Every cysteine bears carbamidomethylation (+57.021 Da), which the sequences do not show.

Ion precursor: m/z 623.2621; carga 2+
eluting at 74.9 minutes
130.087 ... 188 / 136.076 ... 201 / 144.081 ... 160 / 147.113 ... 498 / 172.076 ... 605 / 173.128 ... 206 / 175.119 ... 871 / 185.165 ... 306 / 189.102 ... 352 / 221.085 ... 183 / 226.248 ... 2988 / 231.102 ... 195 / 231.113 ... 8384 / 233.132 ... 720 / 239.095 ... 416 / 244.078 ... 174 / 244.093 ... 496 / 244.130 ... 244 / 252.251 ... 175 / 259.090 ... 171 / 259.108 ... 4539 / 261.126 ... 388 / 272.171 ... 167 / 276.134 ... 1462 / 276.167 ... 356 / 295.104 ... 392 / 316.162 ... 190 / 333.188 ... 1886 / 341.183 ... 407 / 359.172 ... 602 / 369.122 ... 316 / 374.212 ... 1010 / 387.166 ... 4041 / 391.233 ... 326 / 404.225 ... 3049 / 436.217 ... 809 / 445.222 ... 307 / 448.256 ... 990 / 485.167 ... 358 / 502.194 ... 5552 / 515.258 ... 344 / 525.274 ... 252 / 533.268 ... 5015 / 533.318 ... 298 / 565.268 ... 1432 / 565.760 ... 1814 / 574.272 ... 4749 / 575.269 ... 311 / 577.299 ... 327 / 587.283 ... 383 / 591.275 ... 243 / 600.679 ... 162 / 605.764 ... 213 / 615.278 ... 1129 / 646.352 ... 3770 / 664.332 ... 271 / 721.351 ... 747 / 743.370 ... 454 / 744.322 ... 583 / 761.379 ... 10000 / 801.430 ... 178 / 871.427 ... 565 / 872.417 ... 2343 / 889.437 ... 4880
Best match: (ac)-S(ph)FQDLEAGTR 99%
Elemental formula: C49H77N14O22P; Theoretical neutral mass: 1244.5074 Da; Precursor error: +1.8 ppm; Matched intensity: 67%; Cleavages seen: 8 of 9; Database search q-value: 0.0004; Protein's organism: Arabidopsis thaliana; Precursor neutral mass: 1244.510 Da
Annotation:
175.119  y1
276.167  y2
333.188  y3
404.225  y4
533.268  y5
646.352  y6
761.379  y7
889.437  y8
445.222  y8++
316.162  y3-NH3
515.258  y5-H2O
743.370  y7-H2O
871.427  y8-H2O
872.417  y8-NH3
436.217  y8-H2O++
259.108  b2-H3PO4
387.166  b3-H3PO4
502.194  b4-H3PO4
615.278  b5-H3PO4
744.322  b6-H3PO4
574.272  parent-H3PO4++
244.093  int. QD
276.134  int. FQ

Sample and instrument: The sample is from Arabidopsis thaliana. Experimental condition: strain: Col-0; genotype: wild type; material: root; treatment: abscisic acid (ABA); dose: 50 µM; time: 0 min; extract: phosphopeptide enrichment (HAMMOC). Protein cleavage by trypsin. Recorded with HCD fragmentation (instrument: Q Exactive).